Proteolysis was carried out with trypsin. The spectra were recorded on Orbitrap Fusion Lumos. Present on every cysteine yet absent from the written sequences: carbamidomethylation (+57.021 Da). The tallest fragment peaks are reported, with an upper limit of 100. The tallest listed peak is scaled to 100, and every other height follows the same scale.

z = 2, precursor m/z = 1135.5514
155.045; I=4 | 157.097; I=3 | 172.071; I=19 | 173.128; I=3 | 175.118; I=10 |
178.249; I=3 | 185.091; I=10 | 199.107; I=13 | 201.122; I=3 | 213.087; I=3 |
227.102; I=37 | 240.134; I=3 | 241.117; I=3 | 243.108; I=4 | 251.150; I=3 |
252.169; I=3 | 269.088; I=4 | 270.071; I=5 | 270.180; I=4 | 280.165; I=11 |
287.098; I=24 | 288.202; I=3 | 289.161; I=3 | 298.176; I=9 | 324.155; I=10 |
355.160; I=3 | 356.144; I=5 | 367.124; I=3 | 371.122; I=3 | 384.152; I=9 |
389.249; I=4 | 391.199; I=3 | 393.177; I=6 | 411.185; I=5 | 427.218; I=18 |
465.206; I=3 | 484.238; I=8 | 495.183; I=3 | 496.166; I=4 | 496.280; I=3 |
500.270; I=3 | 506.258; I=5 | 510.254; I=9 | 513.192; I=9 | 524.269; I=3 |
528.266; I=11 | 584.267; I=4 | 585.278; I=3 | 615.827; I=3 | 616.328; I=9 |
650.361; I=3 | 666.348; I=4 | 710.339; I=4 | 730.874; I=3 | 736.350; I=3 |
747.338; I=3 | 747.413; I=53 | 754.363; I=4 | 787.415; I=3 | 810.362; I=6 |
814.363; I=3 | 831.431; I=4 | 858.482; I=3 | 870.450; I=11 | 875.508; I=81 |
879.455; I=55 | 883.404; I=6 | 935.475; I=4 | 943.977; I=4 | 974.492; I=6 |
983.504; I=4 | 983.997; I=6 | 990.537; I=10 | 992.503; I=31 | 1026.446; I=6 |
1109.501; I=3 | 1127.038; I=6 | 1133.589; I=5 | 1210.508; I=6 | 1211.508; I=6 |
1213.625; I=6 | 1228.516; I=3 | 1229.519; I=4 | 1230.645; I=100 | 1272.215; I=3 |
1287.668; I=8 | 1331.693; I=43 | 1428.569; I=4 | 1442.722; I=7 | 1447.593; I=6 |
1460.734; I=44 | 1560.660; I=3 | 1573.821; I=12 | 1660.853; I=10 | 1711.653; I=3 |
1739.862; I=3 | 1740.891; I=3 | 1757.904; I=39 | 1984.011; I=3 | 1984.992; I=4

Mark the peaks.
y1 (175.118), y2 (288.202), y3 (389.249), y5 (650.361), y6 (747.413), y7 (875.508), y8 (990.537), y9 (1133.589), y10 (1230.645), y10(2+) (615.827), y11 (1331.693), y11(2+) (666.348), y12 (1460.734), y12(2+) (730.874), y13 (1573.821), y13(2+) (787.415), y14 (1660.853), y15 (1757.904), y15(2+) (879.455), y16(2+) (943.977), y17 (1984.011), y17(2+) (992.503), b2 (172.071), b3 (287.098), b4 (384.152), b5 (513.192), b8 (810.362), y7-NH3 (858.482), y10-NH3 (1213.625), y12-H2O (1442.722), y15-NH3 (1740.891), y15-H2O(2+) (870.450), y17-H2O(2+) (983.504), y17-NH3(2+) (983.997), b2-NH3 (155.045), b3-H2O (269.088), b3-NH3 (270.071), b4-NH3 (367.124), b5-H2O (495.183), b5-NH3 (496.166), prec-NH3(2+) (1127.038), internal PS-CO (157.097), internal SI-CO (173.128), internal PS (185.091), internal TP (199.107), internal SI (201.122), internal DP (213.087), internal PE (227.102), internal PE(me) (241.117), internal PSI-H2O (280.165), internal PSI (298.176), internal PEP (324.155), internal PE(me)D (356.144), internal PEPS (411.185), internal EPSI (427.218), internal PE(me)DK (484.238), internal PEPSI (524.269), internal PSIET (528.266)

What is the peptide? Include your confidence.
NGDPEPSIETPE(me)DKPNFTLR
Certainty: good, 90%

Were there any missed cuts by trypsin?
The peptide contains none.

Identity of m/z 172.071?
The ion b2 gives the peak at m/z 172.071; it corresponds to the first 2 residues (NG), charge 1+.